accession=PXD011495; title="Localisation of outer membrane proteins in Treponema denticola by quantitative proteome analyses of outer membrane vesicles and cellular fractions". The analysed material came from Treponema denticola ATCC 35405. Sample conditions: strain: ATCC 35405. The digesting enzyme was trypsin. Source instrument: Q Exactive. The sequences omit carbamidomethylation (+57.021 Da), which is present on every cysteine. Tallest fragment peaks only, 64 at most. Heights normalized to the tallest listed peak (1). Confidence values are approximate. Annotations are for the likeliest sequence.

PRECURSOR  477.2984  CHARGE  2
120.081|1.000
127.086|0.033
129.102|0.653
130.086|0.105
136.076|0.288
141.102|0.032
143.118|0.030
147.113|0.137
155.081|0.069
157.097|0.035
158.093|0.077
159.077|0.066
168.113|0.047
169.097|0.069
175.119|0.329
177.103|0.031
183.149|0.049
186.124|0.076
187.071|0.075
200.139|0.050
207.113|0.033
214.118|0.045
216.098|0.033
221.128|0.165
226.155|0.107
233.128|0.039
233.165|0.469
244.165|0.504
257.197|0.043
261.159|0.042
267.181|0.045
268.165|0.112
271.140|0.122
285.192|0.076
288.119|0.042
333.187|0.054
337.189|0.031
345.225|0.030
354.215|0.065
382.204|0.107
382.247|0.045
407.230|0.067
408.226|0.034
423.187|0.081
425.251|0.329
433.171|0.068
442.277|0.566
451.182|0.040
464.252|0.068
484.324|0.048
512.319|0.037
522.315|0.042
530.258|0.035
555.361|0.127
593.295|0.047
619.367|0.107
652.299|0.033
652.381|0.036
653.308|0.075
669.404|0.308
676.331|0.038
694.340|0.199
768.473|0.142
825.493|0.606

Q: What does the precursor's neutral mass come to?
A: 952.582 Da; that is (m/z − 1.00728) times 2.

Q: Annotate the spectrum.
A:
m/z 175.119: y1 +R
m/z 345.225: y3 +GL
m/z 442.277: y4 +P
m/z 555.361: y5 +I
m/z 669.404: y6 +N
m/z 768.473: y7 +V
m/z 825.493: y8 +G
m/z 186.124: b2 +KG
m/z 285.192: b3 +V
m/z 512.319: b5 +NI
m/z 158.093: y1-NH3
m/z 425.251: y4-NH3
m/z 652.381: y6-NH3
m/z 168.113: b2-H2O
m/z 169.097: b2-NH3
m/z 267.181: b3-H2O
m/z 268.165: b3-NH3
m/z 257.197: a3
m/z 484.324: a5
m/z 271.140: int. GVN

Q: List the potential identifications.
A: KGVNIPGLR - near certain